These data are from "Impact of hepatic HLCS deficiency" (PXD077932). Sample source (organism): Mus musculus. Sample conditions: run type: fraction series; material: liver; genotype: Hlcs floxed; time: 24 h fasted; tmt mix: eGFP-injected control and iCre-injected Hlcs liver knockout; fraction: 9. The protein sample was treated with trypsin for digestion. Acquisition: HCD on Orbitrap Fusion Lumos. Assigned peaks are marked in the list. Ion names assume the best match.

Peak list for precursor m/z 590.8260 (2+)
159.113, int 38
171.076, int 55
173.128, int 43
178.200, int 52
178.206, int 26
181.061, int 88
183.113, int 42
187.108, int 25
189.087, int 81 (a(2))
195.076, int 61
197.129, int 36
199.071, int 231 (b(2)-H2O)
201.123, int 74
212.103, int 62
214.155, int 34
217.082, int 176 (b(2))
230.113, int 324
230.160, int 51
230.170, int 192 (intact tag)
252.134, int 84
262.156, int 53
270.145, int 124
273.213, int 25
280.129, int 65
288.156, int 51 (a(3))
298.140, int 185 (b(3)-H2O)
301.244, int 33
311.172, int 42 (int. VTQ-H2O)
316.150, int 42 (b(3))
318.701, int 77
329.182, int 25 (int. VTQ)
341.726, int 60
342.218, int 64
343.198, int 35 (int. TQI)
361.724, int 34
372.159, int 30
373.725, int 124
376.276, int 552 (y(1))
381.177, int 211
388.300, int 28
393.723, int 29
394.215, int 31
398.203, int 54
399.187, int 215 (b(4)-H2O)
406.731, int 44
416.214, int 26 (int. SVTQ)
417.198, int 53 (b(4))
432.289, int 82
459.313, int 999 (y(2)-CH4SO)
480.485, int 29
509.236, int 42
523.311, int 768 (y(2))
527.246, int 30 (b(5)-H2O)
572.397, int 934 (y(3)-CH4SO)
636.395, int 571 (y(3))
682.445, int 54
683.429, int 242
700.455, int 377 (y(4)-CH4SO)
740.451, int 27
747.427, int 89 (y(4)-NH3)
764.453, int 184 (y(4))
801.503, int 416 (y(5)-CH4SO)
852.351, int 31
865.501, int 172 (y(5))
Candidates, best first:
* ESVTQIM(ox)K(tmt) - 99%
Modifications: oxidation on M7 and a TMT 6/10/11-plex tag on K8
Formula: C47[13C]4H90N11[15N]O17S
Mass error: +0.2 ppm
Share of listed intensity explained: 71%
Cleavages seen: 6 of 7
Protein match: Sphingosine-1-phosphate lyase 1 (Sgpl1, Q8R0X7)
Location: 506-513
Organism: Mus musculus